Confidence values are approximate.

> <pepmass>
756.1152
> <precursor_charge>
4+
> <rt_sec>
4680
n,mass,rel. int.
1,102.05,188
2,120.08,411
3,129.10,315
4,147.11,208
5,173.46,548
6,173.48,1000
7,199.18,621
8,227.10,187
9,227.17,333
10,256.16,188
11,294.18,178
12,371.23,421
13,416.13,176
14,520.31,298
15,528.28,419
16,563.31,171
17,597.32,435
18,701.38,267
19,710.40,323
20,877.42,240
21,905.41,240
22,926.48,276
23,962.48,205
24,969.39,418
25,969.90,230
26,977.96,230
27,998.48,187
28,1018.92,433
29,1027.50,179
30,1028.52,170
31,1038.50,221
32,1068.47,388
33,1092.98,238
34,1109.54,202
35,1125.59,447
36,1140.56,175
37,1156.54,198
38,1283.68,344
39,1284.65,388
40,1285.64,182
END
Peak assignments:
102.05	Imm-E
120.08	Imm-F
129.10	y1-H2O+
147.11	y1+
294.18	y2+
371.23	b3+
528.28	y4+
597.32	b5+
710.40	b6+
877.42	y16++
926.48	y8+
Putative peptide: KIEPELQDDAEVNSHDSSTN[+0.9840]GLISFFK (more likely than not)

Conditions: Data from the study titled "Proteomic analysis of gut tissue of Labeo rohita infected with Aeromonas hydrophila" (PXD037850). Sample from Labeo rohita. Recorded for this sample: material: intestine tissue; treatment: vehicle (PBS injection); time: 48 hours post infection. Peptides were generated by digestion with trypsin. Which instrument and fragmentation? Orbitrap Fusion and HCD.